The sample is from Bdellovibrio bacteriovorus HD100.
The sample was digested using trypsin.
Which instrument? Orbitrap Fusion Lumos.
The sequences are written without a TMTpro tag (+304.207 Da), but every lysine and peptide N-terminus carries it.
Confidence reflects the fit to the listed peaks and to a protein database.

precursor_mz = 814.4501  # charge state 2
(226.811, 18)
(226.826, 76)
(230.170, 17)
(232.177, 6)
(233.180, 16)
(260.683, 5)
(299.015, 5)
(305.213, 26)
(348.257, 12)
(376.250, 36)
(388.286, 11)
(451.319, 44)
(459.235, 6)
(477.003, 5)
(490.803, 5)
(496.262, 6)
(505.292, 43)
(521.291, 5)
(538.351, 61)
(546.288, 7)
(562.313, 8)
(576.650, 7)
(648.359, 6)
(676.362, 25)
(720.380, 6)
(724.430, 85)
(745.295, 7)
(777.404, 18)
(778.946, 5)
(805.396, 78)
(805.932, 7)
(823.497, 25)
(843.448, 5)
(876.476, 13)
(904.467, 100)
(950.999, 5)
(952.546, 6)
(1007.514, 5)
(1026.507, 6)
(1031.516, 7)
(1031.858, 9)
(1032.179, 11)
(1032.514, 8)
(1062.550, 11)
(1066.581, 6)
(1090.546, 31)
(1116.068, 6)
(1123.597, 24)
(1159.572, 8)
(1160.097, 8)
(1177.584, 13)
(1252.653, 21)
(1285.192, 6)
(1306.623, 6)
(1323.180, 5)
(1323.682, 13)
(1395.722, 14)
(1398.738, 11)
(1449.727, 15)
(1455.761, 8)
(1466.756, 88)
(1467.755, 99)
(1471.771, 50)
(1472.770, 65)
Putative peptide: AEGNEVWSK, almost certain
Modifications: only the fixed ones; Formula: C60[13C]14H116N14[15N]4O22; Calculated monoisotopic mass: 1626.8863 Da; Bonds covered: 8 of 8; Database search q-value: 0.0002; From protein: Uncharacterized protein (Bd2680, Q6MJT8); Precursor neutral mass: 1626.886 Da
Peak annotations:
- tag ion, 305.213
- a1, 348.257
- b1, 376.250
- y1, 451.319
- b2, 505.292
- y2, 538.351
- b3, 562.313
- a4, 648.359
- b4, 676.362
- y3, 724.430
- a5, 777.404
- b5, 805.396
- p-NH3++, 805.932
- y4, 823.497
- a6, 876.476
- b6, 904.467
- y5, 952.546
- a7, 1062.550
- y6, 1066.581
- b7, 1090.546
- y7, 1123.597
- b8-H2O, 1159.572
- b8, 1177.584
- y8, 1252.653